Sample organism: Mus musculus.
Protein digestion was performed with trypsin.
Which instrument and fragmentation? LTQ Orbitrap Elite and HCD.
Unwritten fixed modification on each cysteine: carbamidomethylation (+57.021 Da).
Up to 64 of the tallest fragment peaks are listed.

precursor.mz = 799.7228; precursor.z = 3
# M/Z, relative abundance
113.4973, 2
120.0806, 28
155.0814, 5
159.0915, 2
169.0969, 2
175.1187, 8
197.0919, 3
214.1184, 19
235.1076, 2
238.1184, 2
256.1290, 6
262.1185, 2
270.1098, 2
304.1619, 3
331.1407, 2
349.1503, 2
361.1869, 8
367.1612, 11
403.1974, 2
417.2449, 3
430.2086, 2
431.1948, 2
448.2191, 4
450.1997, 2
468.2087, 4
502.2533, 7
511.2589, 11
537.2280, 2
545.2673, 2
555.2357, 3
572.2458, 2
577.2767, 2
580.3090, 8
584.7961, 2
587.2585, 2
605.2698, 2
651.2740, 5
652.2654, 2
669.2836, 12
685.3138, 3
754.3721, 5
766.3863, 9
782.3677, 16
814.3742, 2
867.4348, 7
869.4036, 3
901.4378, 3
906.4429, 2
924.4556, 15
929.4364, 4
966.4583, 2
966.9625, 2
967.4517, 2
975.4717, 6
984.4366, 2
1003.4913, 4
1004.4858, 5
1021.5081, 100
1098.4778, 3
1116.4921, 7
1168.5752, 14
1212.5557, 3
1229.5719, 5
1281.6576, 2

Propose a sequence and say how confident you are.
VNFSPPGDTSNLFPGTWYLER
ID confidence: 0.99

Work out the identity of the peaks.
Imm-F 120.0806, int(PG) 155.0814, Imm-W 159.0915, y_1 175.1187, b_2-NH3 197.0919, b_2 214.1184, int(FS) 235.1076, int(PGT-H2O) 238.1184, int(PGT) 256.1290, int(NF) 262.1185, int(PGD) 270.1098, y_2 304.1619, int(NFS-H2O) 331.1407, int(NFS) 349.1503, b_3 361.1869, int(PPGD) 367.1612, int(FPGT) 403.1974, y_3 417.2449, b_4-H2O 430.2086, b_4-NH3 431.1948, b_4 448.2191, int(PPGDT) 468.2087, y_8-H2O 2+ 502.2533, y_8 2+ 511.2589, b_5 545.2673, y_4 580.3090, y_9 2+ 584.7961, int(PGTWY) 605.2698, y_5 766.3863, b_8 814.3742, y_6 867.4348, y_7-H2O 906.4429, y_7 924.4556, y_17-H2O 2+ 966.4583, y_17-NH3 2+ 966.9625, y_17 2+ 975.4717, b_10-H2O 984.4366, y_8-H2O 1003.4913, y_8-NH3 1004.4858, y_8 1021.5081, b_11-H2O 1098.4778, b_11 1116.4921, y_9 1168.5752, b_12-NH3 1212.5557, b_12 1229.5719, y_10 1281.6576